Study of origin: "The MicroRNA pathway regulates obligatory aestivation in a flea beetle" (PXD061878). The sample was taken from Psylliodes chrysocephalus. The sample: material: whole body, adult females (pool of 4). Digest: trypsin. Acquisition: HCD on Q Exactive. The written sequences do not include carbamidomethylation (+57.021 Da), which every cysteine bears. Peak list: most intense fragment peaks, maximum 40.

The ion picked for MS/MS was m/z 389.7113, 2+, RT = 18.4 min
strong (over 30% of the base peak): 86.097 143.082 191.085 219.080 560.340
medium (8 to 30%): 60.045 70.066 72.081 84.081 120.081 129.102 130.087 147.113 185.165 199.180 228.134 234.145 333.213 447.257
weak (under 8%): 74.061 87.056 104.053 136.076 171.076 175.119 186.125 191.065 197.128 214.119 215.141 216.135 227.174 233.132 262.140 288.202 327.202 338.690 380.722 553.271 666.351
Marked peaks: 147.113 is y1 +K; 234.145 is y2 +S; 333.213 is y3 +V; 447.257 is y4 +N; 560.340 is y5 +I; 219.080 is b2 +SM; 129.102 is y1-H2O; 130.087 is y1-NH3; 216.135 is y2-H2O; 60.045 is a1; 191.085 is a2; 186.125 is internal NV-CO; 214.119 is internal NV; 228.134 is internal IN; 327.202 is internal INV; 72.081 is imm. V; 84.081 is imm. K-NH3; 86.097 is imm. L/I; 87.056 is imm. N; 104.053 is imm. M
Assignment: SMINVSK
Match probability: 0.99
Precursor mass error: +3.3 ppm; Matched intensity: 69%; Cleavages seen: 5 of 6; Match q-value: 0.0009; Protein's organism: Psylliodes chrysocephalus